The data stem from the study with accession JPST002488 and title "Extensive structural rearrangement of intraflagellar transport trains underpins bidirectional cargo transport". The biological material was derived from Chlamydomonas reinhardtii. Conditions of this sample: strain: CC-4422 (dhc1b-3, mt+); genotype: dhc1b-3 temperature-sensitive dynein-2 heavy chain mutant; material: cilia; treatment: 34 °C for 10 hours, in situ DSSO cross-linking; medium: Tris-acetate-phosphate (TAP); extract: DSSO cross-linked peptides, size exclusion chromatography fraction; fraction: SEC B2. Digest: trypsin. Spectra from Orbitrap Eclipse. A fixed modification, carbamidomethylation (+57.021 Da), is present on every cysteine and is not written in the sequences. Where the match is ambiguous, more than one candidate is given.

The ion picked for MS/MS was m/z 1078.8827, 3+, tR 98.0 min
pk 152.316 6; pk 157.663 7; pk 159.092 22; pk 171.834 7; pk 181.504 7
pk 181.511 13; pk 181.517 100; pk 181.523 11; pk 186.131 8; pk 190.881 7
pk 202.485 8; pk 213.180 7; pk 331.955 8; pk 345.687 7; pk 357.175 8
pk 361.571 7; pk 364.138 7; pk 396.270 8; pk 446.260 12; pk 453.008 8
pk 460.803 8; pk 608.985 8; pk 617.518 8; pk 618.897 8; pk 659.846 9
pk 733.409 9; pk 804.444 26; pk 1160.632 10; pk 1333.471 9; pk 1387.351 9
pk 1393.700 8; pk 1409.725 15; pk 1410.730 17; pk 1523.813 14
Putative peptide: IENLDAVADTLEELWISYNQIASLSGIEK (low)
Peaks accounted for: immonium W 159.09 | b3 357.18 | y4 446.26 | y7 733.41 | y8 804.44 | y13 1409.73 | y13 iso1 1410.73